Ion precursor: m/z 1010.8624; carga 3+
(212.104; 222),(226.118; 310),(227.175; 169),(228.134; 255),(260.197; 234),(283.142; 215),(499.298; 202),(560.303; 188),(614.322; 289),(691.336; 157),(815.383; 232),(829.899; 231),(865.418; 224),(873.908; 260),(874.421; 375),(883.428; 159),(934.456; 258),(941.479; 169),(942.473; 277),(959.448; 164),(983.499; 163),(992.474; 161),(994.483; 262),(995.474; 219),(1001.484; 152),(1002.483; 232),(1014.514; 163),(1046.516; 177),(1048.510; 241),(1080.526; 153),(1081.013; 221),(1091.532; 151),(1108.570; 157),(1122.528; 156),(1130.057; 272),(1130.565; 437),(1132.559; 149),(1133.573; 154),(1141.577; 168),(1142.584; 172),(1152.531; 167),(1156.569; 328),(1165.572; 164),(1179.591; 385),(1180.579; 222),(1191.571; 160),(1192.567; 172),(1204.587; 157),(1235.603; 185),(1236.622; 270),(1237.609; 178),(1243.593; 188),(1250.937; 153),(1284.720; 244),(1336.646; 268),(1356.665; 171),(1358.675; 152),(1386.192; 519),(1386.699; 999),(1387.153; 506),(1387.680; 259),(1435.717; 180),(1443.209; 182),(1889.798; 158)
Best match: LREESAEWRQFQADLQTAVVIANDIK (0.90)
Modifications: none
Theoretical neutral mass: 3029.5570 Da
Precursor mass error: +2.7 ppm
Intensity explained: 26%
Cleavages seen: 8 of 25
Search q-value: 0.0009
Organism: Mus musculus
Observed mass: 3029.565 Da
Residues the ladder does not order: L1-E7, W8-D14, L15-Q16, T17-A18, A22-D24, I25-K26
Peak assignments: y2 = 260.197, y5 = 560.303, b7 = 815.383, b14^2 = 873.908, b16^2 = 994.483, b18^2 = 1080.526, b19^2 = 1130.057, b19^2 13C = 1130.565, b20^2 = 1179.591, b24^2 = 1386.192, b24^2 13C = 1386.699

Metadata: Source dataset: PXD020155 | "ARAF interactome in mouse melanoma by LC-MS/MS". Organism: Mus musculus. Sample details: strain: NRAS-mutated mouse melanoma cells; material: cultured melanoma cells; medium: HAM F-12 with 10% fetal bovine serum; extract: anti-ARAF immunoprecipitation, on-bead tryptic digest. Digestion enzyme: trypsin. These are HCD spectra acquired on Q Exactive HF-X.